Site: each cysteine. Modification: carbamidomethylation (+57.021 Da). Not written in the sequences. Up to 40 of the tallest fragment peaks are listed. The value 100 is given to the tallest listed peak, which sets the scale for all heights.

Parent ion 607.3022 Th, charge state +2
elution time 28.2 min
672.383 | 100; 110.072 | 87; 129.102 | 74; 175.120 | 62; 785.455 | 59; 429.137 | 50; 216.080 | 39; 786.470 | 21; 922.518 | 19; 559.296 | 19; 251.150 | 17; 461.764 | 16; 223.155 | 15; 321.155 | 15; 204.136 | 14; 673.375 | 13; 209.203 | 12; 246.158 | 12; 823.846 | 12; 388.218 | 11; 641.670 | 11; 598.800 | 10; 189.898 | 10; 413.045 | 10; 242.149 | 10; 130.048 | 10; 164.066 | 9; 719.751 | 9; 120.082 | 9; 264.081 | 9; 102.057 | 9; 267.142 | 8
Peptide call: CMHLIQQGAR
Match confidence: 0.99
Formula: C49H84N18O14S2; Monoisotopic mass: 1212.5856 Da; Precursor mass error: +3.5 ppm; Matched intensity: 61%; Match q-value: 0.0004; Source protein: O-phosphoseryl-tRNA(Sec) selenium transferase (SEPSECS, Q9HD40); Taxon: Homo sapiens; Observed mass: 1212.590 Da
Annotated peaks: {"Imm-H": 110.072, "y1": 175.120, "int HL-CO": 223.155, "int IQ": 242.149, "y2": 246.158, "int HL": 251.150, "a2": 264.081, "b3": 429.137, "y8++": 461.764, "y5": 559.296, "y6": 672.383, "y7": 785.455, "y8": 922.518}

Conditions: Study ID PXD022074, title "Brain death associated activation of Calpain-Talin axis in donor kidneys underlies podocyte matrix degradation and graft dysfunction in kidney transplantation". Source species: Homo sapiens. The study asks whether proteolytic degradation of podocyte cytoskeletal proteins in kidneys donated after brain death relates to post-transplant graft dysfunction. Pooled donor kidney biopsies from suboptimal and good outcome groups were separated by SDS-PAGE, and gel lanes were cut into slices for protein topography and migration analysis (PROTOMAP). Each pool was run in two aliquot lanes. Recorded for this sample: run type: fraction series; material: kidney cortex biopsy, pooled; fraction: gel slice 13. Proteolytic enzyme: trypsin. The instrument was Q Exactive HF.